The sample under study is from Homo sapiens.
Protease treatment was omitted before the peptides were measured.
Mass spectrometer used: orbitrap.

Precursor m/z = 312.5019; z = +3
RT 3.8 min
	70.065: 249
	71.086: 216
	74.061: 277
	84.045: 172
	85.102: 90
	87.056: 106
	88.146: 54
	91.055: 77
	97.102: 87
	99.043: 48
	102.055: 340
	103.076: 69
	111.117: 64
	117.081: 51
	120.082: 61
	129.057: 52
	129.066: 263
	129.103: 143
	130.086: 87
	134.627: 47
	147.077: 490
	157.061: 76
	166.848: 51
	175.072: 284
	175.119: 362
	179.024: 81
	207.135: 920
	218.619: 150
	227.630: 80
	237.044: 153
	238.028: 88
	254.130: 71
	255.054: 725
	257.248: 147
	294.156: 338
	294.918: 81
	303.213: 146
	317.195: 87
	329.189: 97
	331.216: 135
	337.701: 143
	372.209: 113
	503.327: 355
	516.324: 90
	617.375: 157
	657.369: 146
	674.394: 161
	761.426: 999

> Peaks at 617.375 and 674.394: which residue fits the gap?
Spacing 57.019 -> glycine (G), residue mass 57.021.

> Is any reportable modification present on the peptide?
Modifications to report: none.

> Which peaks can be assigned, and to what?
87.056 [imm(N)], 147.077 [a(2)], 157.061 [b(2)-H2O], 175.072 [b(2)], 175.119 [y(1)], 303.213 [y(2)], 329.189 [y(6)-NH3++], 337.701 [y(6)++], 372.209 [y(7)-H2O++], 503.327 [y(4)], 617.375 [y(5)], 657.369 [y(6)-NH3], 674.394 [y(6)], 761.426 [y(7)]

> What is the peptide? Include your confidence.
SSSGNSLKR (prob. 0.99)

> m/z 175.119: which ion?
At m/z 175.119 the ion is y(1), which denotes the last residue (R), charge 1+.

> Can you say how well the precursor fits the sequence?
Calculated m/z 312.5017 implies an error of +0.7 ppm.

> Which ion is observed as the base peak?
It is y(7) at m/z 761.426: the last 7 residues (SGNSLKR), charge 1+.